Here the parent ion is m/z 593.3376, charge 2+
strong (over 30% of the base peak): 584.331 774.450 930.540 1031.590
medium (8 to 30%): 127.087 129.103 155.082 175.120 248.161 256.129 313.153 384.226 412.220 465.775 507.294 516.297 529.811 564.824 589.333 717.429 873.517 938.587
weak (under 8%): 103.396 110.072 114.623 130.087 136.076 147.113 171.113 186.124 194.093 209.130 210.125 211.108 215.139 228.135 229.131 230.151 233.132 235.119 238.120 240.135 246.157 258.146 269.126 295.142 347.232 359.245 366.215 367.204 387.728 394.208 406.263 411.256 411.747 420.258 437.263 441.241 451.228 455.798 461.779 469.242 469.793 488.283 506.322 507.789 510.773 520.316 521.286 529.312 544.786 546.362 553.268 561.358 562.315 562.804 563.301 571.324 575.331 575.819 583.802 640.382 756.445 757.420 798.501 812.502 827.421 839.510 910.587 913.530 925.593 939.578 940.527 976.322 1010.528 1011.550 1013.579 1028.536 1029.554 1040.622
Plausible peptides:
1) GPTGVGKTELAR: 0.80
2) GPTGVGKTEIAR: 0.20
The sequence fits with Ile and with Leu.
Measured neutral mass: 1184.661 Da
What each peak is for the first candidate:
127.09,a2
155.08,b2
175.12,y1
186.12,internal GK
228.14,a3
229.13,y2-NH3
230.15,internal KT
238.12,b3-H2O
240.14,internal TGV-H2O
246.16,y2
256.13,b3
258.15,internal TGV
295.14,b4-H2O
313.15,b4
359.25,y3
384.23,a5
387.73,y7 2+
394.21,b5-H2O
412.22,b5
437.26,y8 2+
451.23,b6-H2O
465.78,y9 2+
469.24,b6
488.28,y4
507.29,y10-H2O 2+
507.79,y10-NH3 2+
516.30,y10 2+
564.82,y11 2+
571.32,y5-H2O
584.33,precursor-H2O 2+
589.33,y5
717.43,y6
756.45,y7-H2O
757.42,y7-NH3
774.45,y7
827.42,b9
873.52,y8
930.54,y9
1011.55,b11
1013.58,y10-H2O
1031.59,y10

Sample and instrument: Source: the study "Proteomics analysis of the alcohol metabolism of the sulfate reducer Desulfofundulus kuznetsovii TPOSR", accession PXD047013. This sample is of Desulfofundulus sp. TPOSR origin. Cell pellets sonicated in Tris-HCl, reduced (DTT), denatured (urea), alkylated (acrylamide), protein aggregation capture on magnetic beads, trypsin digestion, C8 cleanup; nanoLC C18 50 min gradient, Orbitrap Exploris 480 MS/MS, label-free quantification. Recorded for this sample: strain: TPOSR (DSM 110707); genome: GCF_011393055.1; material: cells; treatment: lactate (20 mM) as electron donor; time: mid-exponential phase. The peptides come from proteins digested with trypsin. Measured on Orbitrap Exploris 480 (HCD).